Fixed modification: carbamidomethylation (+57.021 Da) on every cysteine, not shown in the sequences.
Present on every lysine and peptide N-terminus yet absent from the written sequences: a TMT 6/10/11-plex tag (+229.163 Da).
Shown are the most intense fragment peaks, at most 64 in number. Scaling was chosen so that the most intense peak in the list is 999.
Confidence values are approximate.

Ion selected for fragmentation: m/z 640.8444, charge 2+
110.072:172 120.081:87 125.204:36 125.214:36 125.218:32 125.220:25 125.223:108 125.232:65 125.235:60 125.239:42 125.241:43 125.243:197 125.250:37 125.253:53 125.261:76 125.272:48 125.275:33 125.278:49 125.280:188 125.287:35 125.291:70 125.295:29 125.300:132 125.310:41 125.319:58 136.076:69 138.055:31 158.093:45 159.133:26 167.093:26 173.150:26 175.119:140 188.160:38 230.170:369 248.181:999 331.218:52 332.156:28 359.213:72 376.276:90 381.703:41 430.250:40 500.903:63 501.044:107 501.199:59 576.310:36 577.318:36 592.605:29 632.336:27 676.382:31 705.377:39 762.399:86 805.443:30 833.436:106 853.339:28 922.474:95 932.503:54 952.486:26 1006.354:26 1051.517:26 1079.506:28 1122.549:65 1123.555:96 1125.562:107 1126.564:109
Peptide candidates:
1. EAFQGAVSSR 99%
Modifications: only the fixed ones
Molecular formula: C52[13C]4H90N15[15N]O18
Monoisotopic mass: 1279.6724 Da
Matched intensity: 26%
Bonds covered: 8 of 9
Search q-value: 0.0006
Measured neutral mass: 1279.674 Da
Marked peaks:
  230.170 tag ion
  175.119 y(1)
  833.436 b(6)
  922.474 y(9)
  120.081 imm F
  762.399 b(5)
  359.213 b(1)
  932.503 b(7)
  331.218 a(1)
  158.093 y(1)-NH3
  430.250 b(2)
  705.377 b(4)
  577.318 b(3)
  576.310 y(6)
  805.443 a(6)
  332.156 y(3)-NH3
  632.336 p-NH3^2

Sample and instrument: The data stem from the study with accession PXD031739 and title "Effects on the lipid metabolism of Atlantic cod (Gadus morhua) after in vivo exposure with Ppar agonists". The sample derives from Gadus morhua. Recorded for this sample: material: liver. The peptides come from proteins digested with trypsin. Instrument and fragmentation method: Q Exactive, HCD.